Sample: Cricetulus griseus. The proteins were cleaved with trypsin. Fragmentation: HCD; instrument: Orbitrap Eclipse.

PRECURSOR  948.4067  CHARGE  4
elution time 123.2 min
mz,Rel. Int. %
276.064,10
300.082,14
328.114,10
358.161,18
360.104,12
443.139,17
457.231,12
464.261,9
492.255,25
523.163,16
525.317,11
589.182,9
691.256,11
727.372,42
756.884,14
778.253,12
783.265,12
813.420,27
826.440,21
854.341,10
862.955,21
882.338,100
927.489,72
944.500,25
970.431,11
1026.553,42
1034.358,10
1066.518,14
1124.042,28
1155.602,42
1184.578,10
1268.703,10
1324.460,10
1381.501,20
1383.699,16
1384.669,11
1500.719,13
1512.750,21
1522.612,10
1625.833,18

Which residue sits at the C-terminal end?
K (lysine).

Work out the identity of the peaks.
525.32	y4
727.37	y6 +SD
826.44	y7 +V
927.49	y8 +T
1026.55	y9 +V
1155.60	y10 +E
1268.70	y11 +L
1383.70	y12 +D
1512.75	y13 +E
756.88	y13^2
1625.83	y14 +L
813.42	y14^2
862.96	y15^2 +V
944.50	y16^2 +Y
1066.52	y18^2 +DE
1124.04	y19^2 +D
970.43	y25^3
276.06	b2 +DC[+57.0215]
783.27	b7
882.34	b8 +V
1324.46	b12
1381.50	b13 +G
691.26	b13^2
854.34	a8
328.11	internal-PDD
358.16	internal-LED
360.10	internal-DDE
443.14	internal-PDDD
457.23	internal-VLED
492.26	internal-PHTGV
523.16	internal-YDDE

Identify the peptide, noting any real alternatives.
DC[+57.0215]DPHTGVPDDDGYDDEYVLEDLEVTVSDHIQK
Confidence: 99%